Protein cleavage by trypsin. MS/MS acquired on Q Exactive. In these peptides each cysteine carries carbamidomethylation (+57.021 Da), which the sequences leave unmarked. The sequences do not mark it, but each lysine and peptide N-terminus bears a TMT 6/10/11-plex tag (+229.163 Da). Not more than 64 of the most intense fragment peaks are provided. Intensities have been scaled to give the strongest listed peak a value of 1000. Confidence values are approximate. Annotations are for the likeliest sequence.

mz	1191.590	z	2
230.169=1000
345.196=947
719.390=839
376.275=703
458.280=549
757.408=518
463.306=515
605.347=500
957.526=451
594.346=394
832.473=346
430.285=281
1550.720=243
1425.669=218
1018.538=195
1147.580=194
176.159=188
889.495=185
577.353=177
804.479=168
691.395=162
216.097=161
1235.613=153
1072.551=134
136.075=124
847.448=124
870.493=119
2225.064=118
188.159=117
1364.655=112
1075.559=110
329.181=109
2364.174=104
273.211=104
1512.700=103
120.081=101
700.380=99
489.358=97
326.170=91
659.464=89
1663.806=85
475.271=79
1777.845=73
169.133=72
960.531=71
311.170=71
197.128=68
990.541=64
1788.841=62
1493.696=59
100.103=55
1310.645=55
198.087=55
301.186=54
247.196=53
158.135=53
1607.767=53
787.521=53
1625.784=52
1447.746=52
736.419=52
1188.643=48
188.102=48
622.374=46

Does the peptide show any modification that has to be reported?
Nope.

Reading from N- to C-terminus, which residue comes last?
Lysine, written K.

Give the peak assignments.
376.28  y1 +K
463.31  y2 +S
594.35  y3 +M
757.41  y4 +Y
870.49  y5 +I
957.53  y6 +S
1072.55  y7 +D
1235.61  y8 +Y
1364.66  y9 +E
1493.70  y10 +E
1550.72  y11 +G
1663.81  y12 +L
1777.85  y13 +N
345.20  b1 +D
458.28  b2 +L
605.35  b3 +F
719.39  b4 +N
832.47  b5 +L
889.50  b6 +G
1018.54  b7 +E
1147.58  b8 +E
1310.65  b9 +Y
1425.67  b10 +D
1512.70  b11 +S
1625.78  b12 +I
1788.84  b13 +Y
1607.77  b12-H2O
430.29  a2
577.35  a3
691.40  a4
804.48  a5
990.54  a7
120.08  F immonium
136.08  Y immonium
230.17  cleaved tag

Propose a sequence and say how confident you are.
{"DLFNLGEEYDSIYMSK": "90%"}

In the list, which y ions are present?
y1, y2, y3, y4, y5, y6, y7, y8, y9, y10, y11, y12 and y13.